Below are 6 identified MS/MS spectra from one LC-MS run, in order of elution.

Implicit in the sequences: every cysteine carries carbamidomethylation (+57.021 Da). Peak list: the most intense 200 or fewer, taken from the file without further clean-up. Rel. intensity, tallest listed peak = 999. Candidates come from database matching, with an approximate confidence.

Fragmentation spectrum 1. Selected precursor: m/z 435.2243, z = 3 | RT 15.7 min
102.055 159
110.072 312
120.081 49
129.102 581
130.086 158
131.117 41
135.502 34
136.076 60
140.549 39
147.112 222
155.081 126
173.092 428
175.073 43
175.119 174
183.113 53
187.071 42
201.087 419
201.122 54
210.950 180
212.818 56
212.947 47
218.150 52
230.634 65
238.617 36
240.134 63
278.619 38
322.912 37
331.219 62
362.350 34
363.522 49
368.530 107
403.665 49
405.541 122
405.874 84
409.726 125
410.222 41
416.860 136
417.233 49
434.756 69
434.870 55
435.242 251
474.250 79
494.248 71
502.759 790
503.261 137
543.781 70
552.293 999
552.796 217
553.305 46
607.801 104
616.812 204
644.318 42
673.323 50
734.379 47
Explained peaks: E immonium = 102.055, a2 = 173.092, y1 = 175.119, int GE = 187.071, b2 = 201.087, y3++ = 230.634, y2 = 331.219, y9+++ = 368.530, y6++ = 409.726, y7++ = 474.250, y8-NH3++ = 494.248, y8++ = 502.759, y8++ M+1 = 503.261, y9-NH3++ = 543.781, y9++ = 552.293, y9++ M+1 = 552.796, y10++ = 616.812, y5-NH3 = 673.323
Sequence: AEVGEKTEERR, confident, 99%
Monoisotopic mass: 1302.6528 Da; Mass error: -1.3 ppm; Explained intensity: 55%; Bond coverage: 8 of 10; Source protein: Lamina-associated polypeptide 2, isoforms beta/delta/epsilon/gamma (Tmpo, Q61029); Order not shown by the fragments: K6-E8

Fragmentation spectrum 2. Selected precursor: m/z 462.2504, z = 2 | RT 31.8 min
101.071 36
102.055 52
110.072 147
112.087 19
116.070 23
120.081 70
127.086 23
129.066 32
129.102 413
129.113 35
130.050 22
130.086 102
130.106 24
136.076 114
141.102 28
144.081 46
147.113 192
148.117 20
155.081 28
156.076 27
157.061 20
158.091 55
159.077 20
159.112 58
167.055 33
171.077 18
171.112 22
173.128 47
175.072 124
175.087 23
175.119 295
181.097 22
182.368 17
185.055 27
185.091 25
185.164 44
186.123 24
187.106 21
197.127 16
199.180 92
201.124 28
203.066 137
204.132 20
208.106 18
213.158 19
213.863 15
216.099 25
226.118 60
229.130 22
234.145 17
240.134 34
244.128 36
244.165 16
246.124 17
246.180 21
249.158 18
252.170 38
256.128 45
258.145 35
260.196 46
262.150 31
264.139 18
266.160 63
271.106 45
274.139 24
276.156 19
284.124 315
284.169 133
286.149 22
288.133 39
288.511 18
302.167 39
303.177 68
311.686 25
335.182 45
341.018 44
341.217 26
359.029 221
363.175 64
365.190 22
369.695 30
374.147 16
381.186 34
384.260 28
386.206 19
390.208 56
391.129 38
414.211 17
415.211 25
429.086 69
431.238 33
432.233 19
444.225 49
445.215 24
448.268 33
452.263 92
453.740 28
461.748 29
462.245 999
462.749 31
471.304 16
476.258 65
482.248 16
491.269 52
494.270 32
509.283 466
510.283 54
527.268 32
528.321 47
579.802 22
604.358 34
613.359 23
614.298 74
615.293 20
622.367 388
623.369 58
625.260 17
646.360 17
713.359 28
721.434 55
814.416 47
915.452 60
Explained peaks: H immonium = 110.072, y1-H2O = 129.102, y1-NH3 = 130.086, y1 = 147.113, y1 M+1 = 148.117, a2 = 175.072, b2-H2O = 185.055, b2 = 203.066, int GPA = 226.118, y2-H2O = 266.160, a3 = 274.139, b3-H2O = 284.124, y2 = 284.169, y6-NH3++ = 303.177, y6++ = 311.686, int GPAH = 363.175, b4 = 415.211, y4 = 452.263, p-NH3++ = 453.740, y5 = 509.283, y5 M+1 = 510.283, y6 = 622.367, y6 M+1 = 623.369, y7 = 721.434
Sequence: DSVLGPAHK, confident, 99%
Monoisotopic mass: 922.4872 Da; Mass error: -1.1 ppm; Explained intensity: 40%; Bond coverage: 6 of 8; Source protein: Collagen alpha-6(VI) chain (Col6a6, Q8C6K9); Order not shown by the fragments: D1-S2, P6-A7

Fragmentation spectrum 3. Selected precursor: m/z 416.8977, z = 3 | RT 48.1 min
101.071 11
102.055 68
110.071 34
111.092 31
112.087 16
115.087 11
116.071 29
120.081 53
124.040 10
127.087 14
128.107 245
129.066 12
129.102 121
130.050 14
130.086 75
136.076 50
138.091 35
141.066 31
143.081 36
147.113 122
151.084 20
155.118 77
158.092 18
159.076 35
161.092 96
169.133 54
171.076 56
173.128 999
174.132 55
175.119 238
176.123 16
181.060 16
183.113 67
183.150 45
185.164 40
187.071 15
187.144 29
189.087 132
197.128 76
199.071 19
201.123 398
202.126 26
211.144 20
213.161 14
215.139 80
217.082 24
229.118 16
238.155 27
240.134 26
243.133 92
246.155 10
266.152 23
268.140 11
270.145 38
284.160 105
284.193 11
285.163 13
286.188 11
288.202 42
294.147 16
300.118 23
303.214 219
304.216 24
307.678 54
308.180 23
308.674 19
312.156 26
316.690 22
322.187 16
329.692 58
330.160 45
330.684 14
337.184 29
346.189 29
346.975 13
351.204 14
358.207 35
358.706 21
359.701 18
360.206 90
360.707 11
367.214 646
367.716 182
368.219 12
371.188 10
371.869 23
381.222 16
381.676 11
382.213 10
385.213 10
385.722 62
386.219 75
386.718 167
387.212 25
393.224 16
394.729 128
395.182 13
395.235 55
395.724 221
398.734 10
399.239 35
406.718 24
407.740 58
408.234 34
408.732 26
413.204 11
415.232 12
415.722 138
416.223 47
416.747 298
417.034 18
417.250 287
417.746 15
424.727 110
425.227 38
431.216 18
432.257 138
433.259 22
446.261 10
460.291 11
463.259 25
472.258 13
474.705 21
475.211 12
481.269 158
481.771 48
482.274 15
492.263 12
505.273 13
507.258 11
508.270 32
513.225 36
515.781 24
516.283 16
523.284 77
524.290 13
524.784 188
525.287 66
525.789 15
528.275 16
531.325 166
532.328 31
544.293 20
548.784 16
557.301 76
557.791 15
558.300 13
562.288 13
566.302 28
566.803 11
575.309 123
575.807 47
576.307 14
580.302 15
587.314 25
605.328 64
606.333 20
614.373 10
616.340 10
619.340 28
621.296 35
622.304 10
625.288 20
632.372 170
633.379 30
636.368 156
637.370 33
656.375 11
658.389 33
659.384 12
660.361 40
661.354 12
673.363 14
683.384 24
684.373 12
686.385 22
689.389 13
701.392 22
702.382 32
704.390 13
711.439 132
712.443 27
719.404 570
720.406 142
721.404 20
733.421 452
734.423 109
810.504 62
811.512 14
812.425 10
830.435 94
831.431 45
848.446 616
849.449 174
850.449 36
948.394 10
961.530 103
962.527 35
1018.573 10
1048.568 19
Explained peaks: E immonium = 102.055, R-NH3 immonium = 112.087, y1-NH3 = 158.092, int TS-CO = 161.092, int TS-H2O = 171.076, a2 = 173.128, a2 M+1 = 174.132, y1 = 175.119, y1 M+1 = 176.123, b2-H2O = 183.113, int TS = 189.087, int ES-H2O = 199.071, b2 = 201.123, b2 M+1 = 202.126, int LE-CO = 215.139, int ES = 217.082, int VE = 229.118, int LE = 243.133, b3-H2O = 270.145, y2-NH3 = 286.188, y2 = 303.214, y2 M+1 = 304.216, y5++ = 316.690, y6-H2O++ = 351.204, y6++ = 360.206, y6++ M+1 = 360.707, y3-NH3 = 415.232, y7++ = 424.727, y7++ M+1 = 425.227, int TSLE = 431.216, y3 = 432.257, y3 M+1 = 433.259, y8++ = 481.269, y8++ M+1 = 481.771, y8++ M+2 = 482.274, y9-H2O++ = 515.781, y9-H2O++ M+1 = 516.283, y9++ = 524.784, y9++ M+1 = 525.287, y9++ M+2 = 525.789, y4 = 531.325, y4 M+1 = 532.328, y10-H2O++ = 566.302, y10-H2O++ M+1 = 566.803, y10++ = 575.309, y10++ M+1 = 575.807, y10++ M+2 = 576.307, y5 = 632.372, y5 M+1 = 633.379, y6-H2O = 701.392, y6-NH3 = 702.382, y6 = 719.404, y6 M+1 = 720.406, y6 M+2 = 721.404, y7-H2O = 830.435, y7-H2O M+1 = 831.431, y7 = 848.446, y7 M+1 = 849.449, y7 M+2 = 850.449, y8 = 961.530, y8 M+1 = 962.527, y9 = 1048.568
Sequence: VTSLESTVEKR, confident, 99%
Monoisotopic mass: 1247.6721 Da; Mass error: -0.7 ppm; Explained intensity: 48%; Bond coverage: 10 of 10; Source protein: C-type lectin domain family 10 member A (Clec10a, P49300); Order not shown by the fragments: none

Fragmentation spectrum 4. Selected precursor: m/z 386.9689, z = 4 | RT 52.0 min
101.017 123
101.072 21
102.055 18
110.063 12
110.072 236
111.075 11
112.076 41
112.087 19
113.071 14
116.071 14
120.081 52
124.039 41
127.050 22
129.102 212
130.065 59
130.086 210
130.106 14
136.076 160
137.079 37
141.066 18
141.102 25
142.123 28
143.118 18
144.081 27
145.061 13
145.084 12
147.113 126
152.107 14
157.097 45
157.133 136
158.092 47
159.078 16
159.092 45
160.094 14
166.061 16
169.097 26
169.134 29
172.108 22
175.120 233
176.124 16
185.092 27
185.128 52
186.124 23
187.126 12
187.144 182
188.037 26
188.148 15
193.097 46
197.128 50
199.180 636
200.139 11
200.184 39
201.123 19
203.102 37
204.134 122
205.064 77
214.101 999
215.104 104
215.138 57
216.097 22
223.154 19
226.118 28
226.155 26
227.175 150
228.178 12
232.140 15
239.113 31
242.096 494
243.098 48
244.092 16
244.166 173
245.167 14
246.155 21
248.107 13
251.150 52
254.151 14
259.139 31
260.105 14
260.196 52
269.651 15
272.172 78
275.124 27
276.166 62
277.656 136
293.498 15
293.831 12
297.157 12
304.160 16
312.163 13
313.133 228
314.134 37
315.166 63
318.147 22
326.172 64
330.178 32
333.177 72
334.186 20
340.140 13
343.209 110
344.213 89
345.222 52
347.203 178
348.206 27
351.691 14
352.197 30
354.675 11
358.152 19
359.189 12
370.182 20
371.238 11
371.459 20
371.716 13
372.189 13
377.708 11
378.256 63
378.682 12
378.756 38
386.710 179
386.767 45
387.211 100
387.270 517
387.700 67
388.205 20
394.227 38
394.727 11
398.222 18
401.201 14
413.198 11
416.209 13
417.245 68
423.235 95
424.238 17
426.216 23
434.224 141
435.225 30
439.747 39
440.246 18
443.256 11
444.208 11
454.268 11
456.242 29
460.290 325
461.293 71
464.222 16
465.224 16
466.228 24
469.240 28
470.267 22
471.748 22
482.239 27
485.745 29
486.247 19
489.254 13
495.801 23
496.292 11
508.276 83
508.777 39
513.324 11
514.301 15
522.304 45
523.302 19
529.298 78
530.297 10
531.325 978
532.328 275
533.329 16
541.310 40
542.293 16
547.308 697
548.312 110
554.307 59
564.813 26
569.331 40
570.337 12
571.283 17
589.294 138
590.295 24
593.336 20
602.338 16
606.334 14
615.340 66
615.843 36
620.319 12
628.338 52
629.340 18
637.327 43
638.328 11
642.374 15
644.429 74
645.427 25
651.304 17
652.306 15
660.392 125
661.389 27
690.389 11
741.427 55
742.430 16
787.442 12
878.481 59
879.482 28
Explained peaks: H immonium = 110.072, H immonium M+1 = 111.075, y1-H2O = 129.102, y1-NH3 = 130.086, y1-H2O M+1 = 130.106, y1 = 147.113, b2-H2O = 185.092, b2 = 203.102, y2 = 260.196, y8+++ = 293.498, y8+++ M+1 = 293.831, b6++ = 334.186, y8++ = 439.747, y8++ M+1 = 440.246, y4 = 454.268, y9++ = 508.276, y9++ M+1 = 508.777, y5 = 541.310, y10++ = 564.813, y11-H2O++ = 606.334, y11++ = 615.340, y11++ M+1 = 615.843, y6 = 628.338, y6 M+1 = 629.340, y7 = 741.427, y7 M+1 = 742.430, y8 = 878.481, y8 M+1 = 879.482
Sequence: TTLTLHHLSSGHLK, fairly confident, 90%
Monoisotopic mass: 1543.8471 Da; Mass error: -0.4 ppm; Explained intensity: 12%; Bond coverage: 11 of 13; Source protein: ER membrane protein complex subunit 1 (Emc1, Q8C7X2); Order not shown by the fragments: G11-H12
Likely co-fragmented peptide: GDAKPPAVFTR/3 at m/z 386.88, with y1 = 175.120, b3 = 244.092, y2 = 276.166, b4 = 372.189, y3 = 423.235, b5 = 469.240, y4 = 522.304, y5 = 593.336, b7 = 637.327, y6 = 690.389, y7 = 787.442

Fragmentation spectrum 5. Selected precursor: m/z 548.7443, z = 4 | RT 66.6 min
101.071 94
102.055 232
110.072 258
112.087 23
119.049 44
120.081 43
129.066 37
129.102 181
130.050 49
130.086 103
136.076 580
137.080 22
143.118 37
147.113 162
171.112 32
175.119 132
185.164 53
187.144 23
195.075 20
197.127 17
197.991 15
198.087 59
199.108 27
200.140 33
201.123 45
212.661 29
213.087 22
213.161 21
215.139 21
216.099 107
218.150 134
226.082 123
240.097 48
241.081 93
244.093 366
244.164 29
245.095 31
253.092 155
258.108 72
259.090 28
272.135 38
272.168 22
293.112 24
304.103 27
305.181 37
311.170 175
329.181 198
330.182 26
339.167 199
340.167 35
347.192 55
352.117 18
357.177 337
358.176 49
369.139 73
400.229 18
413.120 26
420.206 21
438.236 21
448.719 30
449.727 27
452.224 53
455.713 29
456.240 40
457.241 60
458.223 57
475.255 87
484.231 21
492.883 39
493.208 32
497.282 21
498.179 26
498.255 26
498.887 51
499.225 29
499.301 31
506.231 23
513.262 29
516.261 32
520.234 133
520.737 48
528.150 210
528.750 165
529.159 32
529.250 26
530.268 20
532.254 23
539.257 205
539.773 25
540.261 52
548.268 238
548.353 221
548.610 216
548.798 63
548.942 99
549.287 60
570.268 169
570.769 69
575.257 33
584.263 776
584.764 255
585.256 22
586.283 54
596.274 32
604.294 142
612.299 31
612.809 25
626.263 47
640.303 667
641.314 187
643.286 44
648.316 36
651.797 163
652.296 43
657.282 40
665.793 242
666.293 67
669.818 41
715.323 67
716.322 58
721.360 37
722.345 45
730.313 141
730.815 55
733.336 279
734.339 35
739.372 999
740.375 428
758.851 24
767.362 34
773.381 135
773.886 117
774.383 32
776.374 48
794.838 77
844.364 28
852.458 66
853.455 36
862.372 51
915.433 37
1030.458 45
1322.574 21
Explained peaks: Q immonium = 101.071, E immonium = 102.055, H immonium = 110.072, R-NH3 immonium = 112.087, y1-H2O = 129.102, y1-NH3 = 130.086, Y immonium = 136.076, Y immonium M+1 = 137.080, y1 = 147.113, y2-H2O = 200.140, y2-NH3 = 201.123, y2 = 218.150, int EQ-H2O = 240.097, int EE-H2O = 241.081, b2 = 253.092, int EQ = 258.108, int EE = 259.090, int YE = 293.112, y3-H2O = 329.181, y3-H2O M+1 = 330.182, y3 = 347.192, b3 = 413.120, b7++ = 455.713, y4-H2O = 457.241, y4-NH3 = 458.223, y4 = 475.255, b8++ = 520.234, b8++ M+1 = 520.737, b4 = 528.150, b9-H2O++ = 575.257, b9++ = 584.263, b9++ M+1 = 584.764, y5-H2O = 586.283, y5 = 604.294, b10-NH3++ = 657.282, b10++ = 665.793, b10++ M+1 = 666.293, y6-H2O = 715.323, y6-H2O M+1 = 716.322, b11++ = 730.313, b11++ M+1 = 730.815, y6 = 733.336, y6 M+1 = 734.339, y12-H2O++ = 767.362, y12++ = 776.374, b12++ = 794.838, y7-H2O = 844.364, y7 = 862.372
Sequence: HDCDLLREQYEEEQEAK, confident, 99%
Monoisotopic mass: 2190.9488 Da; Mass error: -0.3 ppm; Explained intensity: 42%; Bond coverage: 14 of 16; Order not shown by the fragments: H1-D2, L6-R7

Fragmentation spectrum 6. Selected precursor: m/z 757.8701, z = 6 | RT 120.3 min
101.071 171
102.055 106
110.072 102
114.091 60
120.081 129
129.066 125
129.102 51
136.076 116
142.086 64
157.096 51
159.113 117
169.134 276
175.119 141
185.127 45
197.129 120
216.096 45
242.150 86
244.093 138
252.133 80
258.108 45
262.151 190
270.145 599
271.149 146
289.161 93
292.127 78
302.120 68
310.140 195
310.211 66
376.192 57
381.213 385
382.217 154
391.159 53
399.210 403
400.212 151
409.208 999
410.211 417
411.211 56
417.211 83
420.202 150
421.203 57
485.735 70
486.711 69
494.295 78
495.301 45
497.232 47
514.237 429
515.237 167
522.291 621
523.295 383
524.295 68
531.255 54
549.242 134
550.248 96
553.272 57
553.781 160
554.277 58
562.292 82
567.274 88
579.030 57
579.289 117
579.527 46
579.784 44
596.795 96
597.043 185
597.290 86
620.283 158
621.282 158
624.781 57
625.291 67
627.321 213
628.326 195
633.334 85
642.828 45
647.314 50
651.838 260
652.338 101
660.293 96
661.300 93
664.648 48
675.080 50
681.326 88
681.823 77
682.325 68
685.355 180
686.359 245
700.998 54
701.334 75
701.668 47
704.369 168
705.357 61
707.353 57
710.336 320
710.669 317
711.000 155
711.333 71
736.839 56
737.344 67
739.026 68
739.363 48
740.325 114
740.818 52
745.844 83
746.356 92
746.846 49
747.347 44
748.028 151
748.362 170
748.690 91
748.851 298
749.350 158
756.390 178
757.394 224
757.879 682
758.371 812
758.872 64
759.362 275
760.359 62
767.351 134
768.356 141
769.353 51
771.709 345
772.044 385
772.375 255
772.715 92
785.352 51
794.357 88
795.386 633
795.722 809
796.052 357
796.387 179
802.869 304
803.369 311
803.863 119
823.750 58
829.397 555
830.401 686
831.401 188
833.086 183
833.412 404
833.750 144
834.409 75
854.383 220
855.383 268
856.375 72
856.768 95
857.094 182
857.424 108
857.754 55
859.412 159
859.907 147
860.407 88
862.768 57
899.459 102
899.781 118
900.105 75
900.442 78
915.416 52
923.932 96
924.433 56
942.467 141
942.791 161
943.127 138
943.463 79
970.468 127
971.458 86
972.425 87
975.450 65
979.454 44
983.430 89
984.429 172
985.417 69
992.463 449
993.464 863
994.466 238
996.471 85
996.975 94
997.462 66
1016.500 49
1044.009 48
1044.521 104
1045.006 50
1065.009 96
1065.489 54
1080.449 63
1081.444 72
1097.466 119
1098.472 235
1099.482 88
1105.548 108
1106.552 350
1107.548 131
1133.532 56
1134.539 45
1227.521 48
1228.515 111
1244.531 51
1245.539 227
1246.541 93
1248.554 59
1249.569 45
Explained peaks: Q immonium = 101.071, E immonium = 102.055, H immonium = 110.072, F immonium = 120.081, Y immonium = 136.076, y1 = 175.119, y2 = 262.151, y3 = 376.192, y8++ = 417.211, b7-H2O++ = 420.202, y9++ = 485.735, b8++ = 486.711, y5 = 562.292, y10++ = 567.274, y11++ = 624.781, y6 = 633.334, b17+++ = 664.648, y12++ = 681.326, y12++ M+1 = 681.823, y12++ M+2 = 682.325, y7-H2O = 686.359, y7 = 704.369, b18+++ = 710.336, b18+++ M+1 = 710.669, b18+++ M+2 = 711.000, b18+++ M+3 = 711.333, y13-H2O++ = 736.839, y13-NH3++ = 737.344, y13++ = 745.844, b19+++ = 748.028, b19+++ M+1 = 748.362, b19+++ M+2 = 748.690, b20+++ = 771.709, b20+++ M+1 = 772.044, b20+++ M+2 = 772.375, b20+++ M+3 = 772.715, y14-NH3++ = 794.357, b21+++ = 795.386, b21+++ M+1 = 795.722, b21+++ M+2 = 796.052, b21+++ M+3 = 796.387, y14++ = 802.869, y14++ M+1 = 803.369, b22+++ = 833.086, y8 = 833.412, y8 M+1 = 834.409, b23+++ = 856.768, b23+++ M+1 = 857.094, b23+++ M+2 = 857.424, b23+++ M+3 = 857.754, y15++ = 859.412, y15++ M+1 = 859.907, y15++ M+2 = 860.407, b24+++ = 899.459, y16-NH3++ = 915.416, y16++ = 923.932, y16++ M+1 = 924.433, b25+++ = 942.467, y9 = 970.468, b8 = 972.425, y17-NH3++ = 979.454, b17++ = 996.471, b17++ M+1 = 996.975, b18++ = 1065.009, y20-H2O++ = 1106.552, y10 = 1133.532, y10 M+1 = 1134.539, y11 = 1248.554
Sequence: RHEAFESDLAAHQDRVEHIAALAQELNELDYHEAASVNSR, confident, 99%
Monoisotopic mass: 4541.1708 Da; Mass error: +1.3 ppm; Explained intensity: 34%; Bond coverage: 23 of 39; Source protein: Alpha-actinin-3 (Actn3, O88990); Order not shown by the fragments: R1-D8, L9-E17, S36-V37

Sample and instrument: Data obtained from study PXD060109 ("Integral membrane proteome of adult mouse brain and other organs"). This sample is of Mus musculus origin. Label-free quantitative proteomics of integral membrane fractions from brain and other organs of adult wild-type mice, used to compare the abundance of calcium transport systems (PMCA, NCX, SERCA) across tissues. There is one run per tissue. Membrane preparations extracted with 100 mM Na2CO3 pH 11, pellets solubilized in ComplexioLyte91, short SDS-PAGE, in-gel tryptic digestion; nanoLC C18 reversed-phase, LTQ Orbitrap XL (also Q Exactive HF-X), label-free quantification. Conditions of this sample: genotype: wild type; material: skeletal muscle; extract: integral membrane fraction (carbonate-extracted); time: adult. Protein digestion was performed with trypsin.